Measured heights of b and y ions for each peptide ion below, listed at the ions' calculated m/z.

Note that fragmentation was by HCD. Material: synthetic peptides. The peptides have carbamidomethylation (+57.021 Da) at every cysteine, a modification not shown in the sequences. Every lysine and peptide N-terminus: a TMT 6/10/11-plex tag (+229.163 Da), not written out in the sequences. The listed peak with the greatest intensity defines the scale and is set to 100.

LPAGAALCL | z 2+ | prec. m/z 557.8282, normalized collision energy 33
[132.102, 3] y1 | [292.133, 58] y2 | [343.254, 19] b1 | [405.217, 4] y3 | [511.344, 3] b3 | [568.366, 10] b4
[639.403, 39] b5 | [710.440, 100] b6 | [823.524, 54] b7 | [983.555, 2] b8

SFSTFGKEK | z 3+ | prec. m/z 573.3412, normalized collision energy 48
[317.202, 87] b1 | [376.276, 100] y1 | [460.302, 7] y4(2+) | [464.271, 34] b2 | [505.318, 25] y2 | [533.837, 5] y5(2+)
[551.303, 35] b3 | [584.361, 6] y6(2+) | [607.353, 7] b7(2+) | [627.877, 6] y7(2+) | [652.350, 23] b4 | [701.411, 5] y8(2+)
[799.419, 9] b5 | [856.440, 5] b6 | [919.598, 6] y4

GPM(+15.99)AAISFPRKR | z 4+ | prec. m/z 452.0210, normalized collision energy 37
[175.119, 10] y1 | [262.515, 1] y4(3+) | [287.192, 60] b1 | [311.538, 2] y5(3+) | [340.549, 4] y6(3+) | [378.243, 6] y7(3+)
[384.244, 4] b2 | [393.269, 16] y4(2+) | [401.922, 8] y8(3+) | [425.601, 2] y9(3+) | [466.803, 12] y5(2+) | [510.319, 100] y6(2+)
[531.280, 29] b3 | [532.377, 2] y2 | [566.861, 68] y7(2+) | [602.380, 27] y8(2+) | [637.898, 20] y9(2+) | [673.354, 13] b5
[786.438, 2] b6

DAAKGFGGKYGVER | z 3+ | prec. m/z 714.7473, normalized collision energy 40
[175.119, 100] y1 | [304.162, 5] y2 | [345.197, 69] b1 | [403.230, 3] y3 | [416.234, 22] b2 | [422.768, 6] b4(2+)
[451.279, 5] b5(2+) | [460.251, 12] y4 | [487.271, 17] b3 | [519.301, 3] y7(2+) | [524.813, 4] b6(2+) | [547.811, 2] y8(2+)
[553.324, 3] b7(2+) | [581.835, 2] b8(2+) | [621.346, 3] y9(2+) | [623.315, 9] y5 | [649.856, 4] y10(2+) | [828.485, 9] y11(2+)
[841.995, 5] b10(2+) | [844.529, 5] b4 | [864.004, 3] y12(2+) | [870.506, 4] b11(2+) | [899.522, 21] y13(2+) | [984.562, 22] b13(2+)
[1094.616, 5] y8 | [1241.684, 3] y9 | [1298.705, 12] y10

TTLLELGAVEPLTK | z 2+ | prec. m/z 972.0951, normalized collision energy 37
[331.218, 24] b1 | [376.276, 37] y1 | [432.266, 41] b2 | [477.323, 35] y2 | [545.350, 56] b3 | [590.407, 5] y3
[658.434, 43] b4 | [687.460, 100] y4 | [787.476, 64] b5 | [816.503, 20] y5 | [900.560, 22] b6 | [915.571, 10] y6
[957.582, 23] b7 | [986.608, 7] y7 | [1028.619, 23] b8 | [1043.630, 19] y8 | [1127.687, 12] b9 | [1156.714, 10] y9
[1256.730, 12] b10 | [1285.756, 7] y10 | [1398.841, 4] y11 | [1511.925, 1] y12 | [1612.972, 1] y13